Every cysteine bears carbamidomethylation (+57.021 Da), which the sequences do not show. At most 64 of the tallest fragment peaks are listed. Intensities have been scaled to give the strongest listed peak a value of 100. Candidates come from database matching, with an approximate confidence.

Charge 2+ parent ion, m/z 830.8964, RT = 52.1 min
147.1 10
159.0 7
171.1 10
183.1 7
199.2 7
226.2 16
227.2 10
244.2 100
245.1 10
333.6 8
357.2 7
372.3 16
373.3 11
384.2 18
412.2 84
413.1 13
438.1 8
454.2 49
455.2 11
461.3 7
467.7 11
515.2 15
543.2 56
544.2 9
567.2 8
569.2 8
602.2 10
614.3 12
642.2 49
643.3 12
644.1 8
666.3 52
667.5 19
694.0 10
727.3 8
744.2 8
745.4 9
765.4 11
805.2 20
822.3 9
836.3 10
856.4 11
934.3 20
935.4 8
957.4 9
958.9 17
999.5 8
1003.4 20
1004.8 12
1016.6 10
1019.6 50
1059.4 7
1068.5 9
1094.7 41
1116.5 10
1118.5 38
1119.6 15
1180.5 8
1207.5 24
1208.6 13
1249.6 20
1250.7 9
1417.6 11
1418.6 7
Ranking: {"[Gln->pyro-Glu]-QYHMVYECIPLPK": "very strong"}
Modified residues: cyclisation to pyroglutamate on the N-terminus
Calculated monoisotopic mass: 1659.7789 Da
Precursor mass error: -0.4 ppm
Matched intensity: 65%
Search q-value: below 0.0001
Protein: CWF19-like protein 2 (CWF19L2, Q2TBE0)
Position in protein: 763-775
Species: Homo sapiens
Order not shown by the fragments: Q1-Y2
Ion assignments: 147.1 -> y1, 226.2 -> y2-H2O, 244.2 -> y2, 357.2 -> y3, 384.2 -> a3, 412.2 -> b3, 413.1 -> b3 13C, 454.2 -> y4, 455.2 -> y4 13C, 467.7 -> b7++, 515.2 -> a4, 543.2 -> b4, 544.2 -> b4 13C, 567.2 -> y5, 614.3 -> a5, 642.2 -> b5, 643.3 -> b5 13C, 694.0 -> y11++, 727.3 -> y6, 805.2 -> b6, 856.4 -> y7, 934.3 -> b7, 935.4 -> b7 13C, 1019.6 -> y8, 1118.5 -> y9, 1119.6 -> y9 13C, 1207.5 -> b9, 1208.6 -> b9 13C, 1249.6 -> y10, 1250.7 -> y10 13C, 1417.6 -> b11, 1418.6 -> b11 13C

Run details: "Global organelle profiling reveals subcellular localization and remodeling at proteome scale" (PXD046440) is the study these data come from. Organisms in this study: Homo sapiens and Human coronavirus OC43. The sample: strain: HEK293; material: cells. Protease used: trypsin. How were the spectra acquired? On Orbitrap Fusion Lumos, using HCD. MS2 resolution: low (0.5 m/z tolerance).